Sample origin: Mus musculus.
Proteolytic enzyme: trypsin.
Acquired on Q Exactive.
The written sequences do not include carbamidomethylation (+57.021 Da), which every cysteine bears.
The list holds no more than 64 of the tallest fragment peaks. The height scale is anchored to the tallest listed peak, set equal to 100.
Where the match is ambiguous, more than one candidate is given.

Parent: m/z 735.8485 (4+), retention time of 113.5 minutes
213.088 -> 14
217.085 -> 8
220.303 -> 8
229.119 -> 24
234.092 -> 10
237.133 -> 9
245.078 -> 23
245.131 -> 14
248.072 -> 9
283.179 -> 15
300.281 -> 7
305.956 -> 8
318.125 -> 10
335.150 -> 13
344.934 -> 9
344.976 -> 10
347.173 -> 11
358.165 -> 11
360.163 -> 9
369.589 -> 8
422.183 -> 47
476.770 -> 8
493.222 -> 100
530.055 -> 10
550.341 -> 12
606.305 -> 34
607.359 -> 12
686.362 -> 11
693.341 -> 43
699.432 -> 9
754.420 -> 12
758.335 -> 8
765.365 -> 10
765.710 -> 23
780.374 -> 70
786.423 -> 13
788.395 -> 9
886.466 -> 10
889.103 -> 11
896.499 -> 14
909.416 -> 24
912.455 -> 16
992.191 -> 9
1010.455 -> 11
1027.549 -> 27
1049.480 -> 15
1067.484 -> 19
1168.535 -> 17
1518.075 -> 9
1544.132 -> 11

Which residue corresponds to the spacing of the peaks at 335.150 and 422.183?
Between the peaks lies a gap of 87.033, matching serine (S), for which the residue mass is 87.032.

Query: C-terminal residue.
R, arginine.

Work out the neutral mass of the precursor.
2939.365 Da. Working: subtract the proton mass 1.00728 from the m/z, then multiply by 4.

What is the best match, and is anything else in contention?
AAFGPGKGPIMLDEVECTGTESSLASCR [high]

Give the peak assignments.
  217.085 ES internal
  229.119 LD internal
  245.078 DE internal
  245.131 IM internal
  248.072 SC internal
  283.179 PGK internal
  318.125 y2-NH3
  335.150 y2
  347.173 b4
  358.165 LDE internal
  360.163 MLD internal
  422.183 y3
  493.222 y4
  550.341 PGKGPI internal
  606.305 y5
  686.362 b8
  693.341 y6
  780.374 y7
  896.499 b10
  909.416 y8
  1010.455 y9
  1027.549 b11
  1049.480 y10-H2O
  1067.484 y10
  1168.535 y11

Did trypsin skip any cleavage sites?
Uncut after K7; total 1.

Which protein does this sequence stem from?
Galectin-3-binding protein (Lgals3bp, Q07797), residues 77 to 104.